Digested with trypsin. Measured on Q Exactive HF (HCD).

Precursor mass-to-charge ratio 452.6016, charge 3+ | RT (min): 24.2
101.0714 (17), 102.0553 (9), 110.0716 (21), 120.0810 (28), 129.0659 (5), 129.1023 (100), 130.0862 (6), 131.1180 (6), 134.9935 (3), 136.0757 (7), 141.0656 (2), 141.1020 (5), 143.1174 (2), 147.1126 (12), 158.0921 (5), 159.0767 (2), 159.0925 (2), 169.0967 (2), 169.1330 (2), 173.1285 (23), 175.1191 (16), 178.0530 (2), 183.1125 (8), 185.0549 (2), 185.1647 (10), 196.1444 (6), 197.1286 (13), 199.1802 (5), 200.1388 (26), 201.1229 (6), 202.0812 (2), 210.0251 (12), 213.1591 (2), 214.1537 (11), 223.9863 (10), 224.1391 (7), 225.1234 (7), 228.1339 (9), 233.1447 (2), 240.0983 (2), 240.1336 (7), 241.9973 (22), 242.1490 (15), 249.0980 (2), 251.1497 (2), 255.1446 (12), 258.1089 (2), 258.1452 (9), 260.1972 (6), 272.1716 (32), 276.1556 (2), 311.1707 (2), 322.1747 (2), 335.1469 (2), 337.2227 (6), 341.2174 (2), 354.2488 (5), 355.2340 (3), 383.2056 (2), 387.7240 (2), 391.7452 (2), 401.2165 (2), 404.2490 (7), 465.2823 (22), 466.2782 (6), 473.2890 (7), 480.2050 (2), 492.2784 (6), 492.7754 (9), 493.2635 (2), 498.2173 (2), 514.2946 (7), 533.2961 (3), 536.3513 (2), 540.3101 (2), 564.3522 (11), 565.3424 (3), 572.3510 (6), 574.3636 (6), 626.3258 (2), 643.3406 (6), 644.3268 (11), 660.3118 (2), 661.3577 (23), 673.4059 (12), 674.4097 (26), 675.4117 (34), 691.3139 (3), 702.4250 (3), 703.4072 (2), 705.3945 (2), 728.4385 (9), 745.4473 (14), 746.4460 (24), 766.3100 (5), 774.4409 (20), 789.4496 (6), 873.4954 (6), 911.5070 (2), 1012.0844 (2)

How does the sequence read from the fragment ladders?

The neutral mass is 1354.783 Da for the 3+ precursor at m/z 452.6016.

y ladder (C-terminus first), start = water + proton (19.018):
y1 147.1126: +128.0948 = K
y2 276.1556: +129.0430 = E
y3 404.2490: +128.0934 = K
y4 533.2961: +129.0471 = E
y5 661.3577: +128.0616 = Q
y6 774.4409: +113.0832 = L/I
y7 873.4954: +99.0545 = V
From the final y ion to the full peptide (MH+): 482.29 = a gap (residues unknown)

b series read N-terminus first; origin at a proton (1.007):
b2 242.1490: +241.1417 = a gap that could be L/I + Q
b3 355.2340: +113.0850 = L/I

Between the cleavages of b 355.2340 and y 873.4954, by the precursor mass: 128.07 = Q

Result: {241.1417}LQVLQEKEK, incomplete where a mass is shown. Mass does not tell L from I, so L stands for either.

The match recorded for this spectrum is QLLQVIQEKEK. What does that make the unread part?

241.1417 Da is QL, whose residues add up to 241.143.
The whole peptide comes to 1354.782 Da, against 1354.783 measured.

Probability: 99%
Identified fragments:
129.1023,y(1)-H2O
661.3577,y(5)
465.2823,b(4)-H2O
774.4409,y(6)
101.0714,a(1)
242.1490,b(2)
147.1126,y(1)
644.3268,y(5)-NH3
214.1537,a(2)
564.3522,b(5)-H2O
258.1452,y(2)-H2O
492.7754,y(8)-NH3²⁺
102.0553,imm(E)
224.1391,b(2)-H2O
404.2490,y(3)
225.1234,b(2)-NH3
130.0862,y(1)-NH3
643.3406,y(5)-H2O
492.2784,y(8)-H2O²⁺
873.4954,y(7)
337.2227,b(3)-H2O
533.2961,y(4)
355.2340,b(3)
565.3424,b(5)-NH3
341.2174,internal-LQV
276.1556,y(2)
322.1747,y(5)-H2O²⁺
387.7240,y(6)²⁺